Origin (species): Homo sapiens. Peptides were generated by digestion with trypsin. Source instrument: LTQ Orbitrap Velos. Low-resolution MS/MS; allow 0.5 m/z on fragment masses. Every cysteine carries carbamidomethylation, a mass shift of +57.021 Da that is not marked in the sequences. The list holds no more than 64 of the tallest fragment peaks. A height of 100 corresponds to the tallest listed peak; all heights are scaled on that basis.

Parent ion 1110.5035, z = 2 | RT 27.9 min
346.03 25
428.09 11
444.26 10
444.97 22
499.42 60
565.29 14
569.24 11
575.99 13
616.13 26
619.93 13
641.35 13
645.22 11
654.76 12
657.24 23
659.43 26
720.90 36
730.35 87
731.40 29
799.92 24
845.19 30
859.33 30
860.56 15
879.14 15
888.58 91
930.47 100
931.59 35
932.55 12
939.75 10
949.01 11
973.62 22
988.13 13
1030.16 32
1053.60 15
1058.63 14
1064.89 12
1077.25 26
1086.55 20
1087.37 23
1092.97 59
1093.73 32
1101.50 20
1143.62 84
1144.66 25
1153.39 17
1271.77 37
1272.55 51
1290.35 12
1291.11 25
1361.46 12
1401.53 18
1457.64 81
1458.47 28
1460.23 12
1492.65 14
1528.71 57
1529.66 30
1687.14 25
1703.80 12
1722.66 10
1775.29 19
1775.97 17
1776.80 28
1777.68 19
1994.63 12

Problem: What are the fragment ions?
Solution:
ion	m/z
y4	499.42
y5	659.43
y6	730.35
y7	859.33
y8	930.47
y10	1086.55
y11	1143.62
y12	1271.77
y14	1457.64
y15	1528.71
y16++	845.19
y17	1775.97
y17++	888.58
y19++	973.62
y20++	1053.60
b3	346.03
b4	444.97
b10	1077.25
b13	1290.35
b14	1361.46
y5-H2O	641.35
b4-NH3	428.09
b13-H2O	1272.55
b17-H2O	1703.80
p-H2O++	1101.50
y6 13C	731.40
y8 13C	931.59
y11 13C	1144.66
y14 13C	1458.47
y15 13C	1529.66

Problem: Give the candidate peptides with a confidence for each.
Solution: NCAVSCAGEKGGVAEACPNIR (almost certain, 99%)

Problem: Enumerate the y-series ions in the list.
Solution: y4, y5, y6, y7, y8, y10, y11, y12, y14, y15, y16, y17, y19 and y20.

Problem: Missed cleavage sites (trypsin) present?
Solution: Yes, 1: after K10.

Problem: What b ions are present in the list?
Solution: b3, b4, b10, b13 and b14.

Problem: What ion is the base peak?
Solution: mz=930.47; ion=y8; description=the last 8 residues (AEACPNIR), charge 1+